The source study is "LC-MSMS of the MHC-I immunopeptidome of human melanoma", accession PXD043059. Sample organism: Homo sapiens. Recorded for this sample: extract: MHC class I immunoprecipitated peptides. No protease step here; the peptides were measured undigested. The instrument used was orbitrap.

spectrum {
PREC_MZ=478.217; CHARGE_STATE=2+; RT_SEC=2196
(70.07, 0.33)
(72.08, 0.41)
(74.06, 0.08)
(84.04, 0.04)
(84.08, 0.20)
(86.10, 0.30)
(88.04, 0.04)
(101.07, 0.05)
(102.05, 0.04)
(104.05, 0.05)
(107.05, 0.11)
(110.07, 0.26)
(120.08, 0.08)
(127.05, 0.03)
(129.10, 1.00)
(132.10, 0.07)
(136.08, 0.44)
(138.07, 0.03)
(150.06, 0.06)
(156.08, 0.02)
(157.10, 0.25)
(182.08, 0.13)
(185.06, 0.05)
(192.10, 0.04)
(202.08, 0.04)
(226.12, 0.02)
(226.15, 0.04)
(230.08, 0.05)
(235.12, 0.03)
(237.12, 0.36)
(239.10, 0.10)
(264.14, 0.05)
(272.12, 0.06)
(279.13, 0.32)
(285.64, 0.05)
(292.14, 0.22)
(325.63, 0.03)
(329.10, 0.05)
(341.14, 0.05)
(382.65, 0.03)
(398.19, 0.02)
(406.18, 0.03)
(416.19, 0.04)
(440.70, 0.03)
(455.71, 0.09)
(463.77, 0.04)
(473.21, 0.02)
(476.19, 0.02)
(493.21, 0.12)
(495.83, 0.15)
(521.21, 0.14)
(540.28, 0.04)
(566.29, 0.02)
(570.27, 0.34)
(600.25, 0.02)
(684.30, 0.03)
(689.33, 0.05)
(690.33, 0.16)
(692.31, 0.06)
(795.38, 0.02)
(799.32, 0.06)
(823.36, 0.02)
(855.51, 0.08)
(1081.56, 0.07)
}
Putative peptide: GVDNPGHPY
Confidence: 0.99
Alternatives: none close
Elemental formula: C42H58N12O14
Matched intensity: 56%
Bond coverage: 7 of 8
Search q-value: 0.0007
Protein: Creatine kinase B-type (CKB, P12277)
Protein positions: 60-68
Taxon: Homo sapiens
Precursor neutral mass: 954.419 Da
Annotated peaks:
* 70.07 = Imm-P
* 72.08 = Imm-V
* 88.04 = Imm-D
* 110.07 = Imm-H
* 129.10 = a2
* 136.08 = Imm-Y
* 157.10 = b2
* 182.08 = y1
* 202.08 = int DN-CO
* 230.08 = int DN
* 235.12 = int HP
* 272.12 = b3
* 279.13 = y2
* 285.64 = y5++
* 292.14 = int PGH
* 406.18 = int NPGH
* 416.19 = y3
* 440.70 = y8-H2O++
* 473.21 = y4
* 570.27 = y5
* 684.30 = y6